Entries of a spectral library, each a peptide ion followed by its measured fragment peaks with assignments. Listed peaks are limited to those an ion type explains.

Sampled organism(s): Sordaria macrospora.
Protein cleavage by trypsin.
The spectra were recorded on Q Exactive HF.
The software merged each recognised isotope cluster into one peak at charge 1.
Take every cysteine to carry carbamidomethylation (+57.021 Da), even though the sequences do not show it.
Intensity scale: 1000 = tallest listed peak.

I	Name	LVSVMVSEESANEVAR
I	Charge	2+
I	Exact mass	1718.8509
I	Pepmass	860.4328
m/z (Th) & height & annotation \\
159.11 & 68 & int VS-CO \\
175.12 & 154 & y1+ \\
185.17 & 337 & a2+ \\
187.11 & 94 & int VS \\
203.12 & 55 & int VM-CO \\
213.16 & 329 & b2+ \\
231.12 & 80 & int VM \\
246.16 & 67 & y2+ \\
282.18 & 281 & b3-H2O+ \\
300.14 & 51 & int SVM-H2O \\
300.19 & 151 & b3+ \\
318.15 & 162 & int SVM \\
345.23 & 59 & y3+ \\
381.25 & 195 & b4-H2O+ \\
399.26 & 55 & b4+ \\
417.22 & 94 & int VSVM \\
512.29 & 133 & b5-H2O+ \\
530.30 & 80 & b5+ \\
588.31 & 61 & y5+ \\
659.35 & 96 & y6+ \\
746.38 & 232 & y7+ \\
875.42 & 248 & y8+ \\
1004.47 & 223 & y9+ \\
1073.48 & 42 & y10-H2O+ \\
1091.50 & 1000 & y10+ \\
1190.57 & 558 & y11+ \\
1321.61 & 469 & y12+ \\
1420.67 & 63 & y13+ \\
1507.72 & 163 & y14+ \\
How sure: 0.99